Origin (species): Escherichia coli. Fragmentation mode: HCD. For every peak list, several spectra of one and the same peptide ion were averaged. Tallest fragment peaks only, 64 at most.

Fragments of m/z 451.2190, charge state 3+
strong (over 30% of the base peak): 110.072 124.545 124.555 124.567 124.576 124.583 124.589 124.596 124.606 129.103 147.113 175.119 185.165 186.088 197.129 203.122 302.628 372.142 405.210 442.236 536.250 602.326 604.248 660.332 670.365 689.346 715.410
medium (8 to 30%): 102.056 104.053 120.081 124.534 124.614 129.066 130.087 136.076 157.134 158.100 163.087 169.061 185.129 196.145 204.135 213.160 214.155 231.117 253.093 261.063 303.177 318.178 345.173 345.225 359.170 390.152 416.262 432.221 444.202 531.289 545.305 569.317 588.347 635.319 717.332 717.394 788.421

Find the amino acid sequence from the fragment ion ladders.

The precursor ion (m/z 451.2190, charge 3+) has a neutral mass of 1350.635 Da.

y ladder, starting at 19.018 for water plus a proton, read from the C-terminus:
y1 147.113: +128.095 = K
y2 204.135: +57.022 = G
y3 318.178: +114.043 = N
y4 405.210: +87.032 = S
y5 536.250: +131.040 = M
y6 635.319: +99.069 = V
Last y ion to MH+: 716.32 = a gap, left open

The b series goes from the N-terminus, and its starting value is a proton (1.007):
b2 253.093: +252.086 = a gap, perhaps D + H
b3 390.152: +137.059 = H
b5 604.248: +214.096 = a gap, perhaps D + V
b6 717.332: +113.084 = L/I

Combined: (252.086 Da)H(214.096 Da)LVMSNGK. These steps give only the mass of each gap. L = Leu or Ile.

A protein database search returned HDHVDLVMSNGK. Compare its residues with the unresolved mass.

HD accounts for the 252.086 gap (calc. 252.086).
VD accounts for the 214.096 gap (calc. 214.095).
Peptide mass: 1350.635 Da (calculated).

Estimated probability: 0.99
Marked peaks: immonium M = 104.05, immonium H = 110.07, y1-H2O = 129.10, y1-NH3 = 130.09, y1 = 147.11, y2 = 204.14, b2 = 253.09, b5 2+ = 302.63, y3 = 318.18, b6 2+ = 359.17, b3-H2O = 372.14, b3 = 390.15, y4 = 405.21, y8 2+ = 432.22, y5 = 536.25, b5 = 604.25, y6 = 635.32, a6 = 689.35, b6 = 717.33